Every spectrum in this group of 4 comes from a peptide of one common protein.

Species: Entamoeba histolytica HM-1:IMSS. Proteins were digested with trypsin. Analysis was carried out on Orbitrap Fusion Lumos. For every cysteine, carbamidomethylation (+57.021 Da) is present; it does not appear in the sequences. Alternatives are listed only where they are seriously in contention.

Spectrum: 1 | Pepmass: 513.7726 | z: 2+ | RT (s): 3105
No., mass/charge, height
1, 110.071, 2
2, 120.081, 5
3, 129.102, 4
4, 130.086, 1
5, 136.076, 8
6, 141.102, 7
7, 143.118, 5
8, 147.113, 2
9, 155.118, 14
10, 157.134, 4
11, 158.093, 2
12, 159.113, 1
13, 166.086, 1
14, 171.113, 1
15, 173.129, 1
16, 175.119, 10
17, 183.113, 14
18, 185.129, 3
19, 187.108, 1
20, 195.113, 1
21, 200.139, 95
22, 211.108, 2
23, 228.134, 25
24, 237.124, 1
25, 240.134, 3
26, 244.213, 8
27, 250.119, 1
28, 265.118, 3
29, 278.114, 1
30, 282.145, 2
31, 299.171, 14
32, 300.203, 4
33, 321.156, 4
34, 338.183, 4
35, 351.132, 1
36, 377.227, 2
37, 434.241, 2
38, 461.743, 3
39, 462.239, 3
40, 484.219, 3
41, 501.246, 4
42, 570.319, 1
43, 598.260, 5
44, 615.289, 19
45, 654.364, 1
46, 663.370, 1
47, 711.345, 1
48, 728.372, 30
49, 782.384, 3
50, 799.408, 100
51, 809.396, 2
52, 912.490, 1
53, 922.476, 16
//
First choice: NIALNYYR (confidence 0.99)
Fragment annotation: y1 (175.119); y2 (338.183); y3 (501.246); y4 (615.289); y5 (728.372); y6 (799.408); y7 (912.490); b2 (228.134); b3 (299.171); y1-NH3 (158.093); y2-NH3 (321.156); y3-NH3 (484.219); y4-NH3 (598.260); y5-NH3 (711.345); y6-NH3 (782.384); b2-NH3 (211.108); b3-NH3 (282.145); a2 (200.139); int. IA-CO (157.134); int. IA (185.129); int. NY-CO (250.119); int. NY (278.114); Y immonium (136.076)

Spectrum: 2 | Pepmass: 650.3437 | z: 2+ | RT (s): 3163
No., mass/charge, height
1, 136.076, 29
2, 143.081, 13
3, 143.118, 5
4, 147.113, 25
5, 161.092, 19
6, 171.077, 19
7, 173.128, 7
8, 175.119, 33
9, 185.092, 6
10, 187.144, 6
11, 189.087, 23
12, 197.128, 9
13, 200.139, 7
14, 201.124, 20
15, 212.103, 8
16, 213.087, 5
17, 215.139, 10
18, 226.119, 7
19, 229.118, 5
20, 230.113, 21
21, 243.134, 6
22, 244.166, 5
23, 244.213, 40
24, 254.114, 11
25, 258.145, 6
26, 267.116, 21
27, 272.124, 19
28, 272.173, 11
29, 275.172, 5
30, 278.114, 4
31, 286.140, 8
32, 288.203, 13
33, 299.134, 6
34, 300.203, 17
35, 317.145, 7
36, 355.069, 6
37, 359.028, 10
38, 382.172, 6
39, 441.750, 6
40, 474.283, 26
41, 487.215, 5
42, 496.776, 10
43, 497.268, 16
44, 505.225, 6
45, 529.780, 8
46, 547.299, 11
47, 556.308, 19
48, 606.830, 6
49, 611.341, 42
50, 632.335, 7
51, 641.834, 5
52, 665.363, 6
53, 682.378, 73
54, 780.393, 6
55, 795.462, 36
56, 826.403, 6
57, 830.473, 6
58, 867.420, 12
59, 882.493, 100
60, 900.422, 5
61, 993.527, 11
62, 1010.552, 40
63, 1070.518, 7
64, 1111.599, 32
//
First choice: STTQSIAHWIR (confidence 0.99)
Fragment annotation: y1 (175.119); y2 (288.203); y3 (474.283); y4 (611.341); y5 (682.378); y6 (795.462); y7 (882.493); y7^2+ (441.750); y8 (1010.552); y9 (1111.599); y9^2+ (556.308); y10^2+ (606.830); b2 (189.087); b5 (505.225); b8 (826.403); y8-NH3 (993.527); y8-H2O^2+ (496.776); y8-NH3^2+ (497.268); y9-H2O^2+ (547.299); b2-H2O (171.077); b3-H2O (272.124); b5-H2O (487.215); a2 (161.092); precursor-NH3^2+ (641.834); int. SI-CO (173.128); int. SI (201.124); int. TQ-H2O (212.103); int. TQ (230.113); int. TQS-H2O (299.134); int. TQS (317.145)

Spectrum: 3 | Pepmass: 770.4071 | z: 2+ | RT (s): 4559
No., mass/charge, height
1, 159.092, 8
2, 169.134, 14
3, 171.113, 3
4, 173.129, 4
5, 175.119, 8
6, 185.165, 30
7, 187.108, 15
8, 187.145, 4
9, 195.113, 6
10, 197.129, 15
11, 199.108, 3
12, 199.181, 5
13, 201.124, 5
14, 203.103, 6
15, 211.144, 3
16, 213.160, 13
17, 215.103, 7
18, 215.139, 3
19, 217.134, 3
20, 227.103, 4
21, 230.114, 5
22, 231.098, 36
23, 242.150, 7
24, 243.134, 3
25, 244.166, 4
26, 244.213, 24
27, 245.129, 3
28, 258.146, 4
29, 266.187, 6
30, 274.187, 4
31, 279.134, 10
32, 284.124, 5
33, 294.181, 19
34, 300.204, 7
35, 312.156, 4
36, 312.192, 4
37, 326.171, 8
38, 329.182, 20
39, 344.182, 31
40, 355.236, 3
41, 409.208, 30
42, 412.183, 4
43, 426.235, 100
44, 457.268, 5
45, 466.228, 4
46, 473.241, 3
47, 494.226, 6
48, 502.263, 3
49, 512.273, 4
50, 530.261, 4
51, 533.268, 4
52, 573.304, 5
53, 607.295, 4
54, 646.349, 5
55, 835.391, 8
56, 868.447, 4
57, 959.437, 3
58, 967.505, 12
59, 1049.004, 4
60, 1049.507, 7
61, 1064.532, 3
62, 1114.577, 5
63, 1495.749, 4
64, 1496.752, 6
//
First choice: TELIQGPEVFPPVN (confidence 0.99)
Fragment annotation: y3 (329.182); y4 (426.235); y5 (573.304); b2 (231.098); b3 (344.182); b4 (457.268); b8 (868.447); b9 (967.505); b10 (1114.577); y2-NH3 (215.103); y3-NH3 (312.156); y4-NH3 (409.208); b3-H2O (326.171); a2 (203.103); int. PV-CO (169.134); int. PP (195.113); int. PV (197.129); int. PE-CO (199.108); int. EL-CO (215.139); int. FP-CO (217.134); int. PE (227.103); int. IQ (242.150); int. EL (243.134); int. FP (245.129); int. GPE (284.124); int. PPV (294.181); int. LIQ (355.236); int. QGPE (412.183); int. PEVF (473.241)

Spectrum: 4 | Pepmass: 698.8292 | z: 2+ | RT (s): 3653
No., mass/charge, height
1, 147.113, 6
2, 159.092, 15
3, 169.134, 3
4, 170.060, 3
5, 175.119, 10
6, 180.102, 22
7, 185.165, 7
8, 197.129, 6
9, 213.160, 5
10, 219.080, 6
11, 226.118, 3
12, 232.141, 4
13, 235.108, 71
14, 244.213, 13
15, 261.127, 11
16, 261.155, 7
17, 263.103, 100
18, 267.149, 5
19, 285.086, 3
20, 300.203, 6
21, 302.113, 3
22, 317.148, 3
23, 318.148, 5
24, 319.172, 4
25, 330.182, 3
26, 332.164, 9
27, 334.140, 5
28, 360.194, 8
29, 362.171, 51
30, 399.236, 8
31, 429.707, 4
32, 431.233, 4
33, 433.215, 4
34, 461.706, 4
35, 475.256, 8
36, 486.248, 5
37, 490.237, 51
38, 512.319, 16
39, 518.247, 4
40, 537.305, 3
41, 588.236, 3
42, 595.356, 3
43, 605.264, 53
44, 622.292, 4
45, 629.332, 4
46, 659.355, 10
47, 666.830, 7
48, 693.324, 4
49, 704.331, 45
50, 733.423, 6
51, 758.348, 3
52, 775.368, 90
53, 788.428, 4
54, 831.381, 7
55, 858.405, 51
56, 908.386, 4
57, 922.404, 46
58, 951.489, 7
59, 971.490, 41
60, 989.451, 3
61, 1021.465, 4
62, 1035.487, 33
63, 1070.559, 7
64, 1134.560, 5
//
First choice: DFVLM(+15.99)AVDGNSGR (confidence 0.99)
Fragment annotation: y1 (175.119); y2 (232.141); y3 (319.172); y4 (433.215); y5 (490.237); y6 (605.264); y7 (704.331); y8 (775.368); y9 (922.404); y9^2+ (461.706); y10 (1035.487); y10^2+ (518.247); y11 (1134.560); b2 (263.103); b3 (362.171); b4 (475.256); b5 (622.292); b6 (693.324); y6-NH3 (588.236); y8-NH3 (758.348); y9-CH4SO (858.405); y9-CH4SO^2+ (429.707); y10-CH4SO (971.490); y10-CH4SO^2+ (486.248); y11-CH4SO (1070.559); b6-CH4SO (629.332); a2 (235.108); precursor-CH4SO^2+ (666.830); int. VL-CO (185.165); int. VL (213.160); int. M(+15.99)A (219.080); int. LM(+15.99) (261.127); int. M(+15.99)AV (318.148); int. LM(+15.99)A (332.164); int. VLM(+15.99) (360.194); int. VLM(+15.99)A (431.233)

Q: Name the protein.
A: Proteasome subunit beta (EHI_078710, C4M4F3).

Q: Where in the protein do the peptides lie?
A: DFVLMAVDGNSGR (11-23), NIALNYYR (63-70), STTQSIAHWIR (75-85), TELIQGPEVFPPVN (185-198).

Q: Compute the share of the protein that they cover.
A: Together they cover 46 out of 198 residues (23%).